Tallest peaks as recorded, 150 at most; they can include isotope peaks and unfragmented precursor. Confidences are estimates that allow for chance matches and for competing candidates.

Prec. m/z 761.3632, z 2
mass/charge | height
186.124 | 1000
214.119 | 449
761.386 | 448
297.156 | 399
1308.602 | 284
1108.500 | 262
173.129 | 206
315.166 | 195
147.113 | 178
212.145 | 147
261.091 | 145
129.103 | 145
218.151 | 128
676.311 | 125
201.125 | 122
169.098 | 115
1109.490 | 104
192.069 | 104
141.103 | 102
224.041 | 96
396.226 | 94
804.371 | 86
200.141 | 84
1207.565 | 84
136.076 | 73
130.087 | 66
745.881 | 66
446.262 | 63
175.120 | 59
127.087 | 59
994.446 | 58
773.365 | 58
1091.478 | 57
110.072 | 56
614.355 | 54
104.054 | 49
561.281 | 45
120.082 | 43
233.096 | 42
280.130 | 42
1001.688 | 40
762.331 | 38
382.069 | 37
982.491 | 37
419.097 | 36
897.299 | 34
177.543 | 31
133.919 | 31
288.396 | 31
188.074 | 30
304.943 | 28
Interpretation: NVTVNW[Trp->Kynurenin]QDDEVAK
Confidence: 90%
Modifications: oxidation to kynurenine on W6; Formula: C64H100N18O25; Calculated monoisotopic mass: 1520.7107 Da; Mass error: +0.8 ppm; Backbone bonds with an ion: 10 of 12; From protein: Aminopeptidase AmpS (ampS, P39762); Taxon: Bacillus subtilis; Measured neutral mass: 1520.712 Da
Peak annotations: 129.103 [y1-H2O]; 130.087 [y1-NH3]; 147.113 [y1]; 186.124 [a2]; 200.141 [y2-H2O]; 201.125 [y2-NH3]; 214.119 [b2]; 218.151 [y2]; 297.156 [b3-H2O]; 315.166 [b3]; 396.226 [b4-H2O]; 446.262 [y4]; 561.281 [y5]; 676.311 [y6]; 804.371 [y7]; 994.446 [y8]; 1091.478 [y9-NH3]; 1108.500 [y9]; 1207.565 [y10]; 1308.602 [y11]

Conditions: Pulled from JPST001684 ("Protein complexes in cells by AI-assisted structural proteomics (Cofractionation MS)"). The sample was prepared from Bacillus subtilis subsp. subtilis str. 168. Enzyme used for proteolysis: trypsin. MS instrument: Q Exactive.